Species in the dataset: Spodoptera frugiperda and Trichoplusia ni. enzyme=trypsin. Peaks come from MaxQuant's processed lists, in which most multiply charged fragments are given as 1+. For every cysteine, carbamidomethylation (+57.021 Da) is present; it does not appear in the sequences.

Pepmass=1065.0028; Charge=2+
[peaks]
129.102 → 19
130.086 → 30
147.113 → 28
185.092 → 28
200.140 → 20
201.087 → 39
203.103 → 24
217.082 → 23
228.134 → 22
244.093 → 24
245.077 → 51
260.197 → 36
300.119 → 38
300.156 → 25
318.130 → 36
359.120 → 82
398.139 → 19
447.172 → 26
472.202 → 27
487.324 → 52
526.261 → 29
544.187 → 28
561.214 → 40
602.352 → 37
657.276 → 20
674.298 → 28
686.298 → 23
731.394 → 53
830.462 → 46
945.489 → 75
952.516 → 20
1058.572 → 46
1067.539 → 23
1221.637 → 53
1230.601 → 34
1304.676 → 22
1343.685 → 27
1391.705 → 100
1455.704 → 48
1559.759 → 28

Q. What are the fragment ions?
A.
- y1-H2O, 129.102
- y1-NH3, 130.086
- y1, 147.113
- b2-H2O, 185.092
- internal-NI-CO, 200.140
- b2, 203.103
- internal-TD, 217.082
- internal-NI, 228.134
- internal-EN, 244.093
- internal-DE, 245.077
- y2, 260.197
- b3-H2O, 300.119
- b3, 318.130
- internal-DEN, 359.120
- internal-SM[Oxidation]Y, 398.139
- b4, 447.172
- internal-DENI, 472.202
- y4, 487.324
- b5-NH3, 544.187
- b5, 561.214
- y5, 602.352
- b6-NH3, 657.276
- b6, 674.298
- y6, 731.394
- y7, 830.462
- y8, 945.489
- y9, 1058.572
- y10, 1221.637
- y11-CH4SO, 1304.676
- y12-CH4SO, 1391.705
- y12, 1455.704

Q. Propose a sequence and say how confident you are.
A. TTDENISM[Oxidation]YIDVEDNLLK - high, 99%

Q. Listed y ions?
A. y1, y2, y4, y5, y6, y7, y8, y9, y10 and y12.

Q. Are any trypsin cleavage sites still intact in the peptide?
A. No missed sites.

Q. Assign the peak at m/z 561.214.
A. The peak at m/z 561.214 is b5: the first 5 residues (TTDEN), charge 1+.

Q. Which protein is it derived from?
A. Aladin (LOC118271610, A0A9R0ELQ7, Spodoptera frugiperda), residues 59 to 76 (other genes whose proteins hold it: 2).